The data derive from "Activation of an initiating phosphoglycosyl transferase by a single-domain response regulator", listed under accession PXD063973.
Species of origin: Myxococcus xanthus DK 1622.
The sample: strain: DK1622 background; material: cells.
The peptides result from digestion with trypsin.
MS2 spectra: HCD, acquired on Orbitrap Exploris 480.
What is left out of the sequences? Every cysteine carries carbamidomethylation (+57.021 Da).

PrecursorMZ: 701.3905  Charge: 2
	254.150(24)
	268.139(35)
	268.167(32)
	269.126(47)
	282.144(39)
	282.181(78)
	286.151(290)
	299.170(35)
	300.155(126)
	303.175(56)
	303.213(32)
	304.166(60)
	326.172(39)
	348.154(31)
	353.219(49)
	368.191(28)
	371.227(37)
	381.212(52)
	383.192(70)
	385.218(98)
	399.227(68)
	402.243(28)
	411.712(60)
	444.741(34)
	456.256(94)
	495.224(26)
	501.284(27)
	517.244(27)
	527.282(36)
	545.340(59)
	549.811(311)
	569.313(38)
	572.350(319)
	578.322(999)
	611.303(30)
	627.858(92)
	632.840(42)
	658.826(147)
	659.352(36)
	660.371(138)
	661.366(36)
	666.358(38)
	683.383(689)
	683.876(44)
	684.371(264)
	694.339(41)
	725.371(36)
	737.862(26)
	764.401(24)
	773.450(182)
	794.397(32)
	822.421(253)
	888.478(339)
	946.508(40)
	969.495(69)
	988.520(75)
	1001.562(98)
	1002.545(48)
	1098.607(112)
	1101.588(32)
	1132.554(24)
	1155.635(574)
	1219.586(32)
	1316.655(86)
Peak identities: 303.213 [y(2)], 545.340 [y(4)], 660.371 [y(5)], 773.450 [y(6)], 888.478 [y(7)], 444.741 [y(7)^2], 1001.562 [y(8)], 501.284 [y(8)^2], 1098.607 [y(9)], 549.811 [y(9)^2], 1155.635 [y(10)], 578.322 [y(10)^2], 627.858 [y(11)^2], 304.166 [b(3)], 569.313 [y(10)-18^2], 254.150 [internal VGP], 268.167 [internal GPI], 326.172 [internal PID], 353.219 [internal EIK-18], 371.227 [internal EIK], 383.192 [internal GPID]
Matches: {"FVGPIDLDEIKR": "99%"}
PTMs: none; Matched intensity: 47%; Backbone bonds with an ion: 9 of 11; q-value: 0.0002; Protein: STAS/SEC14 domain-containing protein (MXAN_7297, Q1CW13); Residues: 38-49; Organism: Myxococcus xanthus; Measured neutral mass: 1400.766 Da; Order not shown by the fragments: E9-I10, K11-R12